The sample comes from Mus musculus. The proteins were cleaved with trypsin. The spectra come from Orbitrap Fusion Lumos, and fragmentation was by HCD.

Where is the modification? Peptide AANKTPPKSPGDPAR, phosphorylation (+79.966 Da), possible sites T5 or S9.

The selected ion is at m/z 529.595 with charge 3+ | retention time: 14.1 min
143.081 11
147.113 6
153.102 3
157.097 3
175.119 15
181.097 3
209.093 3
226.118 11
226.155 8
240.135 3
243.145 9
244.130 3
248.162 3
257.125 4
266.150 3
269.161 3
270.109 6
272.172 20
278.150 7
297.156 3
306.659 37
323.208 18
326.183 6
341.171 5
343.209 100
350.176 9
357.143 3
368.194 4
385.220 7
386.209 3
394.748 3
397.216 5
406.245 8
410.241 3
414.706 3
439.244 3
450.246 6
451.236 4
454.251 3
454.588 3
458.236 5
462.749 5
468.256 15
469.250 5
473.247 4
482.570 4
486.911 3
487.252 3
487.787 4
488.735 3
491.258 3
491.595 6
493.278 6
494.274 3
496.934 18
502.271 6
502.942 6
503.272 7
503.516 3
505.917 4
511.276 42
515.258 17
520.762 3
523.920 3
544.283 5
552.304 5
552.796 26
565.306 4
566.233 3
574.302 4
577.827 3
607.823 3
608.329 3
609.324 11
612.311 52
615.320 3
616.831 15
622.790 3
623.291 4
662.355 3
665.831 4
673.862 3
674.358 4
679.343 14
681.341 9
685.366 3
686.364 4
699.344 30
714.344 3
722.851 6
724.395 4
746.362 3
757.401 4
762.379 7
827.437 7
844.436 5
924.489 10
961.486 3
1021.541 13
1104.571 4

What is seen for y10^2 at 511.276, y7 at 699.344 and y10 at 1021.541 fits T5 and does not fit S9. site: T5 | peptide: AANKT[Phospho]PPKSPGDPAR.

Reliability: confident
Fragment annotation: 343.209 (y3); 612.311 (y6); 511.276 (y10^2); 306.659 (y6^2); 699.344 (y7); 552.796 (y11-H3PO4^2); 496.934 (precursor-H3PO4^3); 323.208 (internal PPK); 515.258 (y5); 175.119 (y1); 468.256 (b5-H3PO4); 1021.541 (y10); 143.081 (b2); 924.489 (y9); 243.145 (internal NK); 350.176 (y7^2); 226.155 (internal PK); 385.220 (b4); 827.437 (y8); 326.183 (y3-NH3); 722.851 (y13^2); 270.109 (internal PGD); 502.271 (y10-H2O^2); 462.749 (y9^2); 341.171 (y7-H2O^2); 458.236 (y4); 1104.571 (y11-H3PO4); 665.831 (y12^2); 623.291 (b12^2 isotope); 674.358 (y13-H3PO4^2 isotope); 368.194 (b4-NH3); 257.125 (b3); 565.306 (b6-H3PO4); 505.917 (y14^3); 622.790 (b12^2); 410.241 (internal PPKS); 357.143 (internal SPGD); 439.244 (b9-H3PO4^2); 673.862 (y13-H3PO4^2); 523.920 (precursor-NH3^3); 714.344 (y13-NH3^2); 566.233 (b5)